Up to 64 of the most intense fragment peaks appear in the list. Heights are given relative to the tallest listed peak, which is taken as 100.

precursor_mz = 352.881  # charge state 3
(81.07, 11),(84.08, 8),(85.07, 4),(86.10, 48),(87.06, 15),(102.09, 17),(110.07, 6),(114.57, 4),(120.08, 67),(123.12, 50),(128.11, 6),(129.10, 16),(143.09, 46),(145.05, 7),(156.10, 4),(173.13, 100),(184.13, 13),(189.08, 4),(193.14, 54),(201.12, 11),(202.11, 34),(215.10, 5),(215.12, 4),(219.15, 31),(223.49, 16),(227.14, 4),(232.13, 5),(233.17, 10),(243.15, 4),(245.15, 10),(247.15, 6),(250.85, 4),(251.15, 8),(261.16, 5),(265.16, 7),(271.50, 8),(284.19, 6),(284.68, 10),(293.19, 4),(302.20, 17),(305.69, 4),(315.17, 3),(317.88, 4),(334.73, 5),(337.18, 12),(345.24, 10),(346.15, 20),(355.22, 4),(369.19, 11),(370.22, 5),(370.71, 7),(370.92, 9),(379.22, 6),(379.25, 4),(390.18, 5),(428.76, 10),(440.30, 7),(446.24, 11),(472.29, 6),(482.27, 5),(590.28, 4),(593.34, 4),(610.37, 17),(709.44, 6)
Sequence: SLFVKLHNV
ID confidence: almost certain, 99%
Mods: none
Molecular formula: C50H81N13O12
Cleavages seen: 6 of 8
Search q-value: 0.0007
Protein match: Integrator complex subunit 8 (INTS8, Q75QN2)
Position in protein: 775-783
Organism: Homo sapiens
Neutral mass: 1055.621 Da
Matched peaks: 173.13 is a2, 120.08 is Imm-F, 86.10 is Imm-L/I, 610.37 is y5, 87.06 is Imm-N, 201.12 is b2, 369.19 is y3, 428.76 is y7^2, 84.08 is Imm-K-17, 110.07 is Imm-H, 709.44 is y6, 215.10 is y2-17, 232.13 is y2, 482.27 is y4, 355.22 is y6^2, 593.34 is y5-17, 379.25 is int(KLH), 305.69 is y5^2

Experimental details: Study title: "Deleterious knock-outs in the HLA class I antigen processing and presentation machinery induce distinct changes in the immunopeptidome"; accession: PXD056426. organism=Homo sapiens. Sample details: strain: HAP1; material: cultured cells; extract: HLA class I immunopeptides (W6/32 immunoprecipitation). No digest: the peptides were measured without adding a protease. Tandem mass spectra were obtained on Q Exactive HF by means of HCD fragmentation.